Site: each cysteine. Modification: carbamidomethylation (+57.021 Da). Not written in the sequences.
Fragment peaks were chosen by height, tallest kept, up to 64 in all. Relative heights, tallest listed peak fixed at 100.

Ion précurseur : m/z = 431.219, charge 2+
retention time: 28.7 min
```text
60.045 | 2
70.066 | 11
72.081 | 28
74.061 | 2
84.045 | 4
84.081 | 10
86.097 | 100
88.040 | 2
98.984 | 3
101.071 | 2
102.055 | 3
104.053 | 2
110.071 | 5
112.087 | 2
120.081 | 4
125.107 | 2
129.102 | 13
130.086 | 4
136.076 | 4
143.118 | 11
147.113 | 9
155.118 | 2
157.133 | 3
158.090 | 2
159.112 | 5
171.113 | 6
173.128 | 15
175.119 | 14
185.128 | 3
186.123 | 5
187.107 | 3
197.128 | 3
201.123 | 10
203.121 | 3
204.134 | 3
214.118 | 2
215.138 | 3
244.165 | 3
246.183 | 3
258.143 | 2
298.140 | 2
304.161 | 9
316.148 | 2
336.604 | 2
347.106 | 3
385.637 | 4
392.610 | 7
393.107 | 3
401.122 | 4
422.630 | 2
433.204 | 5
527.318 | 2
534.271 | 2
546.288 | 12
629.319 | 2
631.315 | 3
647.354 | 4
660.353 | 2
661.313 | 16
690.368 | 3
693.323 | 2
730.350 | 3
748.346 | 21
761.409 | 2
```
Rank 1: ISDLEER
Estimated confidence: 40%
Alternative assignments: LSDIEER (40%); LSDLEER (20%)
These differ only by I and L, which have the same mass.
Observed mass: 860.423 Da
Matched peaks under the best match:
```text
60.045 | 2 (imm. S)
70.066 | 11 (?)
72.081 | 28 (?)
74.061 | 2 (?)
84.045 | 4 (imm. E-18)
84.081 | 10 (?)
86.097 | 100 (imm. L/I)
88.040 | 2 (imm. D)
98.984 | 3 (?)
101.071 | 2 (?)
102.055 | 3 (imm. E)
104.053 | 2 (?)
110.071 | 5 (?)
112.087 | 2 (imm. R-17)
120.081 | 4 (?)
125.107 | 2 (?)
129.102 | 13 (?)
130.086 | 4 (?)
136.076 | 4 (?)
143.118 | 11 (?)
147.113 | 9 (?)
155.118 | 2 (?)
157.133 | 3 (?)
158.090 | 2 (y1-17)
159.112 | 5 (?)
171.113 | 6 (?)
173.128 | 15 (a2)
175.119 | 14 (y1)
185.128 | 3 (?)
186.123 | 5 (?)
187.107 | 3 (?)
197.128 | 3 (?)
201.123 | 10 (b2)
203.121 | 3 (?)
204.134 | 3 (?)
214.118 | 2 (?)
215.138 | 3 (?)
244.165 | 3 (?)
246.183 | 3 (?)
258.143 | 2 (?)
298.140 | 2 (b3-18)
304.161 | 9 (y2)
316.148 | 2 (b3)
336.604 | 2 (?)
347.106 | 3 (?)
385.637 | 4 (?)
392.610 | 7 (?)
393.107 | 3 (?)
401.122 | 4 (?)
422.630 | 2 (?)
433.204 | 5 (y3)
527.318 | 2 (?)
534.271 | 2 (?)
546.288 | 12 (y4)
629.319 | 2 (?)
631.315 | 3 (?)
647.354 | 4 (?)
660.353 | 2 (?)
661.313 | 16 (y5)
690.368 | 3 (?)
693.323 | 2 (?)
730.350 | 3 (?)
748.346 | 21 (y6)
761.409 | 2 (?)
```

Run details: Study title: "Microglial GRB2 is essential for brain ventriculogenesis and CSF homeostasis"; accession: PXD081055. Source organism: Mus musculus. Whole brain lysed in RIPA, reduced, alkylated, chloroform/methanol precipitated, LysC/trypsin digested, C18 desalted; nanoLC (nanoACQUITY C18, 180 min gradient) on Q Exactive Plus, data-dependent top-20 HCD, label-free quantification. For digestion, trypsin was used. The mass spectrometer used was Q Exactive Plus, with HCD as the fragmentation method.